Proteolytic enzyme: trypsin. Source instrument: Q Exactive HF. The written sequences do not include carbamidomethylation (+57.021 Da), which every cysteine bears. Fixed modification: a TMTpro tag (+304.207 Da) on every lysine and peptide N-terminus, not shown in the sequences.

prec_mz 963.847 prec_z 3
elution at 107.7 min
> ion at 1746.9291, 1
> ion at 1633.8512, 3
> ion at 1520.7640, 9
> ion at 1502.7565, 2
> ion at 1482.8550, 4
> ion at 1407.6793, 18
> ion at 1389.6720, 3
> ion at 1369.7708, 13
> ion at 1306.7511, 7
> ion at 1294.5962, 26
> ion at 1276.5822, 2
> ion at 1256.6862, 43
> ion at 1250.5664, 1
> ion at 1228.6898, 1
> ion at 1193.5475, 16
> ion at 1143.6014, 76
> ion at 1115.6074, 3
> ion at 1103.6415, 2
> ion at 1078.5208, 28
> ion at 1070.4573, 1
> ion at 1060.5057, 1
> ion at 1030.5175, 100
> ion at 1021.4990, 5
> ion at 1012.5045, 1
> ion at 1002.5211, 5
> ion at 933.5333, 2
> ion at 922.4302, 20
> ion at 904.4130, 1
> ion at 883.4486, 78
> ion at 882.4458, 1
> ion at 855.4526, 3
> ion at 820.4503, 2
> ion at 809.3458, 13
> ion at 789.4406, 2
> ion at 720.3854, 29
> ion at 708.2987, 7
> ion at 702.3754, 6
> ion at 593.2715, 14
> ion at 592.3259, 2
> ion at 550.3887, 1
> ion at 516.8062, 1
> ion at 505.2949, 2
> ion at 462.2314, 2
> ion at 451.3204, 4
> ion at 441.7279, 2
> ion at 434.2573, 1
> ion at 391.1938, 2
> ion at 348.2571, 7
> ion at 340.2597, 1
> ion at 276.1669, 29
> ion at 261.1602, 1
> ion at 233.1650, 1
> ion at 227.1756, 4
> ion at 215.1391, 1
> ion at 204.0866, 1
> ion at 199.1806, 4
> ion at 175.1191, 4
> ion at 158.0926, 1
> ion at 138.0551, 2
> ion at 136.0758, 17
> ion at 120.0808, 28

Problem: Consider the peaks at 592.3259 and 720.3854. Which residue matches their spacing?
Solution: The step is 128.0595; glutamine (Q) has residue mass 128.0586 and matches it.

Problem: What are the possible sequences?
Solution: {"EASQYFILLILTDGVITDMADTR": 0.99}

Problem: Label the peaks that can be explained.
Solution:
y1 175.1191
y2 276.1669
y3 391.1938
y4 462.2314
y5 593.2715
y6 708.2987
y7 809.3458
y8 922.4302
y9 1021.4990
y10 1078.5208
y11 1193.5475
y12 1294.5962
y13 1407.6793
y14 1520.7640
y15 1633.8512
y16 1746.9291
b1 434.2573
b2 505.2949
b3 592.3259
b4 720.3854
b5 883.4486
b6 1030.5175
b7 1143.6014
b8 1256.6862
b9 1369.7708
b10 1482.8550
y1-NH3 158.0926
y8-H2O 904.4130
y10-H2O 1060.5057
y12-H2O 1276.5822
y13-H2O 1389.6720
y14-H2O 1502.7565
b4-H2O 702.3754
b6-H2O 1012.5045
a5 855.4526
a6 1002.5211
a7 1115.6074
a8 1228.6898
internal IL-CO 199.1806
internal LT 215.1391
internal IL 227.1756
internal FI-CO 233.1650
internal FI 261.1602
internal ILL 340.2597
imm(F) 120.0808
imm(Y) 136.0758

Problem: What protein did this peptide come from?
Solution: Copine 4 (Cpne4, A0ABK0LVU1), residues 450 to 472.

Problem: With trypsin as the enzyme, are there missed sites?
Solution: The peptide contains none.

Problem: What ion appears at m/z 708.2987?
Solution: At m/z 708.2987 the ion is y6, which denotes the last 6 residues (DMADTR), charge 1+.